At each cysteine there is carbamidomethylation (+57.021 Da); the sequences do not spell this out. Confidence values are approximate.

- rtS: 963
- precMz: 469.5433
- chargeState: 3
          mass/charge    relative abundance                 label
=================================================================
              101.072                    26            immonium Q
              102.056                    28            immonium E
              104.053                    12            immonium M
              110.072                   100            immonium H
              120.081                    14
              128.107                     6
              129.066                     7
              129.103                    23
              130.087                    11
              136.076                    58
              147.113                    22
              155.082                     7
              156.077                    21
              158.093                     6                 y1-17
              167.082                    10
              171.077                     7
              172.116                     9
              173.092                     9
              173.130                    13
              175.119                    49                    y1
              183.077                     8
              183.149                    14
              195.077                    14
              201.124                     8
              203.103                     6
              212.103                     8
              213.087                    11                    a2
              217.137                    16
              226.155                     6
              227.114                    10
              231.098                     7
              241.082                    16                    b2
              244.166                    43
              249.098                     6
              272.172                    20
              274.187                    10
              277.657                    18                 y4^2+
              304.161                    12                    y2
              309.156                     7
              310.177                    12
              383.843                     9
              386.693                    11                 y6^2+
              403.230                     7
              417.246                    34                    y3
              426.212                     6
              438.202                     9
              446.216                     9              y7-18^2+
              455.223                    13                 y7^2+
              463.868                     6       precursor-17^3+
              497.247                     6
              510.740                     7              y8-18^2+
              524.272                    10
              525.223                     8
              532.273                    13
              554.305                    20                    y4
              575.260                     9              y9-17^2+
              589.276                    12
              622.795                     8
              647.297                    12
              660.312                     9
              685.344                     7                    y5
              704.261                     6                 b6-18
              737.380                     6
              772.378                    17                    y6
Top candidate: [-17.0265]-QEQEHSMHIER, 0.99
PTMs: cyclisation to pyroglutamate on the N-terminus | Formula: C57H87N19O21S | Precursor error: +2.6 ppm | Backbone bonds with an ion: 8 of 10 | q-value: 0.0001 | Observed mass: 1405.608 Da

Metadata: Enzyme used for proteolysis: trypsin. The data were collected using HCD fragmentation.